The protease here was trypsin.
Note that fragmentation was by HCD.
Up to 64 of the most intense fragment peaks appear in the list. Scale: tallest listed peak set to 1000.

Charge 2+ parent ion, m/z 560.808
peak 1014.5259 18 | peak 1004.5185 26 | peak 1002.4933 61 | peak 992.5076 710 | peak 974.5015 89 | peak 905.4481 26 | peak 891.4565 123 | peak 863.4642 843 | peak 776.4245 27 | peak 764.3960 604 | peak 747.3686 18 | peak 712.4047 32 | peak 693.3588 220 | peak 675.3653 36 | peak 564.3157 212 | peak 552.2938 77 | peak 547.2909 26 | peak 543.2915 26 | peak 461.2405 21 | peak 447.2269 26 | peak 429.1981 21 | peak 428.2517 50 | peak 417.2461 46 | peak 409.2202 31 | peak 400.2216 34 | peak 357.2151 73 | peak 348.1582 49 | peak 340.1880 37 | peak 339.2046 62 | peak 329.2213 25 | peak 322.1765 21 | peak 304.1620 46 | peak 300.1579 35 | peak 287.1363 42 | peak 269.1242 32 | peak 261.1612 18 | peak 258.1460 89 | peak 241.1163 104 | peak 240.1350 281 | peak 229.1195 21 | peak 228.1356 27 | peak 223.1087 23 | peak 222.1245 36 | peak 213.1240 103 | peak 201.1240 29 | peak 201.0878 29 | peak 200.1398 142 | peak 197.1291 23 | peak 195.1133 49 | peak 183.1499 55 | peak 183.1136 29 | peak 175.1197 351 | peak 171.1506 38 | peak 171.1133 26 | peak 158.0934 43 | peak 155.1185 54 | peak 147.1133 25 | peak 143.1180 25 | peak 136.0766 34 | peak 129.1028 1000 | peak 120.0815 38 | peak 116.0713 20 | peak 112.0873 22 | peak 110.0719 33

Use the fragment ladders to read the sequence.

From precursor m/z 560.808 and charge 2+, the neutral mass comes to 1119.601 Da.

Stepping through the y ions from the C-terminus, beginning from water plus a proton (19.018):
y1 175.1197: +156.1019 = R
y2 304.1620: +129.0423 = E
y3 417.2461: +113.0841 = L/I
y4 564.3157: +147.0696 = F
y5 693.3588: +129.0431 = E
y6 764.3960: +71.0372 = A
y7 863.4642: +99.0682 = V
y8 992.5076: +129.0434 = E
From the final y ion to the whole peptide (MH+): 128.10 = K

The b series is read from the N-terminus and starts from a proton (1.007):
b2 258.1460: +257.1387 = possibly E + K, or R + T
b3 357.2151: +99.0691 = V
b4 428.2517: +71.0366 = A

With a calculated mass of 1119.592 Da, KEVAEFIER is the matched peptide. The mass differences alone cannot distinguish L from I.

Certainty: probable
Peaks accounted for: 175.1197 [y1 +R], 304.1620 [y2 +E], 417.2461 [y3 +I], 564.3157 [y4 +F], 693.3588 [y5 +E], 764.3960 [y6 +A], 863.4642 [y7 +V], 992.5076 [y8 +E], 258.1460 [b2 +KE], 357.2151 [b3 +V], 428.2517 [b4 +A], 158.0934 [y1-NH3], 287.1363 [y2-NH3], 400.2216 [y3-NH3], 547.2909 [y4-NH3], 747.3686 [y6-NH3], 974.5015 [y8-H2O], 240.1350 [b2-H2O], 241.1163 [b2-NH3], 339.2046 [b3-H2O], 340.1880 [b3-NH3], 329.2213 [a3], 552.2938 [parent-NH3++], 143.1180 [int VA-CO], 171.1133 [int VA], 201.0878 [int AE], 201.1240 [int EV-CO], 229.1195 [int EV], 261.1612 [int FI], 300.1579 [int EVA], 348.1582 [int AEF], 429.1981 [int EVAE], 447.2269 [int VAEF], 461.2405 [int AEFI], 112.0873 [immonium R-NH3], 120.0815 [immonium F]